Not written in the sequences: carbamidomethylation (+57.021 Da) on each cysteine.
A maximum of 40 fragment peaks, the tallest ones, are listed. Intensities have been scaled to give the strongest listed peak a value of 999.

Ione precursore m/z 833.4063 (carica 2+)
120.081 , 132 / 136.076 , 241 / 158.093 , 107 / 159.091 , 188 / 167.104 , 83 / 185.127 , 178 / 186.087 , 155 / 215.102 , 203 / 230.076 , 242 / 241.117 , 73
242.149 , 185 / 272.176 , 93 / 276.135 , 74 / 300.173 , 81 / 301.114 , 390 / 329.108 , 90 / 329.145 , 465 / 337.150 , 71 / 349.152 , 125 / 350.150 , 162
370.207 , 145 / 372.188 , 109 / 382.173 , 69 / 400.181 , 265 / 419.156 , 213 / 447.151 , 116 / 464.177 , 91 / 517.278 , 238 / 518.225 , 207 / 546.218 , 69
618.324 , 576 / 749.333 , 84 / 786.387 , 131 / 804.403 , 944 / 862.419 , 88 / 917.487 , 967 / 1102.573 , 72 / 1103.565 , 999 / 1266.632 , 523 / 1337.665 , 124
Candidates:
* VDNAYWLWTFQGR[Label:13C(6)15N(4)]	confident
Modified residues: a heavy SILAC label on R13
Formula: C73[13C]6H106N16[15N]4O20
Mass error: +0.3 ppm
Explained intensity: 88%
Cleavages seen: 11 of 12
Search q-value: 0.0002
Neutral mass: 1664.798 Da
Order not fixed by the main ion series: V1-D2
Labelled peaks:
185.127: y1 +R[Label:13C(6)15N(4)]
242.149: y2 +G
370.207: y3 +Q
517.278: y4 +F
618.324: y5 +T
804.403: y6 +W
917.487: y7 +L
1103.565: y8 +W
1266.632: y9 +Y
1337.665: y10 +A
215.102: b2 +VD
329.145: b3 +N
400.181: b4 +A
786.387: y6-H2O
382.173: b4-H2O
546.218: b5-NH3
372.188: a4
158.093: internal-NA-CO
186.087: internal-NA
230.076: internal-DN
272.176: internal-WL-CO
276.135: internal-FQ
300.173: internal-WL
301.114: internal-DNA
349.152: internal-NAY
350.150: internal-YW
464.177: internal-DNAY
120.081: F immonium
136.076: Y immonium
159.091: W immonium

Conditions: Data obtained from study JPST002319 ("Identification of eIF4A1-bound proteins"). Sample species: Homo sapiens. The study identifies proteins bound to the translation initiation factor eIF4A1 in HEK293 cells. Lysates from unlabelled naive cells and heavy-labelled cells expressing SBP-tagged eIF4A1 were subjected to streptavidin pulldown and pooled for a single SILAC LC-MS/MS analysis. Conditions of this sample: strain: HEK293; material: cells; extract: streptavidin pulldown; silac mix: light naive cells vs heavy SBP-tagged eIF4A1-expressing cells. Digestion protease: trypsin. Instrument for these spectra: Q Exactive.